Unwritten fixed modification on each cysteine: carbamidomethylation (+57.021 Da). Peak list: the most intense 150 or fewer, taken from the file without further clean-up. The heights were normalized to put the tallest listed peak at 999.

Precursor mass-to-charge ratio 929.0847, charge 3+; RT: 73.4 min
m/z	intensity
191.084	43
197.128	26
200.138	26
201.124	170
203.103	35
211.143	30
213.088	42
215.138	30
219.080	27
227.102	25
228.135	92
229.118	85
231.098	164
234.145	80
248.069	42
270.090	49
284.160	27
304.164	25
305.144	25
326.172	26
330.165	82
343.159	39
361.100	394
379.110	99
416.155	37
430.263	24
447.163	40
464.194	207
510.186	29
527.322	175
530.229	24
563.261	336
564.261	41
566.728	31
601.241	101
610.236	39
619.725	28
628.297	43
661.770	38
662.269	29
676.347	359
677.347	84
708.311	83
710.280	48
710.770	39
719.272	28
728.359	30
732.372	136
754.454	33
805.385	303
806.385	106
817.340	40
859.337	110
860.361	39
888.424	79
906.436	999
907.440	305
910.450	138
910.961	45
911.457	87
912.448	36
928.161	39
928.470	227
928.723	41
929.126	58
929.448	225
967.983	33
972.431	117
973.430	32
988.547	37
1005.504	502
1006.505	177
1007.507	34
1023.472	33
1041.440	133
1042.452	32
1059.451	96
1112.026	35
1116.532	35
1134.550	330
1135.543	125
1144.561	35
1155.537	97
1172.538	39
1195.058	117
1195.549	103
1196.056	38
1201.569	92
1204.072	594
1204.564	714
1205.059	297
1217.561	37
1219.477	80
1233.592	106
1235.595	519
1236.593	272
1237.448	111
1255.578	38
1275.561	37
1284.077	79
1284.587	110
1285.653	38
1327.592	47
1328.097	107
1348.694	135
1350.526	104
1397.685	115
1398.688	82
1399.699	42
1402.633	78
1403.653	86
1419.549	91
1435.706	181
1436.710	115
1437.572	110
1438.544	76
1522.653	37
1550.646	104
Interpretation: MSCPSCQDRDISITEVTELVCER (0.99)
Elemental formula: C110H185N33O43S4
Mass error: +4.9 ppm
Protein: Uncharacterized protein (DPMN_108189, A0A9D4QKP6)
Position in protein: 861-883
Neutral mass: 2784.232 Da
Residues the ladder does not order: C6-Q7, R9-D10, E22-R23
Peaks accounted for: y2 at 304.164, y3 at 464.194, y4 at 563.261, y5 at 676.347, y6 at 805.385, y7 at 906.436, y8 at 1005.504, y9 at 1134.550, y10 at 1235.595, y11 at 1348.694, y12 at 1435.706, y15^2 at 910.450, y16^2 at 967.983, y18^2 at 1112.026, y19^2 at 1155.537, y20^2 at 1204.072, y21^2 at 1284.077, y22^2 at 1327.592, b2 at 219.080, b3 at 379.110, b10 at 1237.448, b11 at 1350.526, b12 at 1437.572, b12^2 at 719.272, b13 at 1550.646, y3-NH3 at 447.163, y5-NH3^2 at 330.165, y7-H2O at 888.424, y9-H2O at 1116.532, y20-H2O^2 at 1195.058, y21-NH3^2 at 1275.561, b3-H2O at 361.100, b12-H2O at 1419.549, b12-H2O^2 at 710.280, b12-NH3^2 at 710.770, b14-H2O^2 at 817.340, a2 at 191.084, a13 at 1522.653, int. IT-H2O at 197.128, int. IS at 201.124, int. TE-CO at 203.103, int. TE-H2O at 213.088, int. IT at 215.138, int. DI at 229.118, int. TE at 231.098, int. SC at 248.069, y4 isotope at 564.261, y5 isotope at 677.347, y6 isotope at 806.385, y7 isotope at 907.440, y8 isotope at 1006.505, y8 2nd isotope at 1007.507, y20-H2O^2 isotope at 1195.549, y20-H2O^2 2nd isotope at 1196.056, y20^2 isotope at 1204.564, y20^2 2nd isotope at 1205.059, y10 isotope at 1236.593, y21^2 isotope at 1284.587, y22^2 isotope at 1328.097, y12 isotope at 1436.710

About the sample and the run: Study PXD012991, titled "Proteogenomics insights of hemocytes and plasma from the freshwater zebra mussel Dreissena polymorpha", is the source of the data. Material from Dreissena polymorpha was analysed. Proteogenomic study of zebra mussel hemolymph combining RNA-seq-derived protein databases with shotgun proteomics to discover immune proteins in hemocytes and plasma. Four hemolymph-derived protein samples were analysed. Enzyme used for proteolysis: trypsin. Note that the instrument was Q Exactive.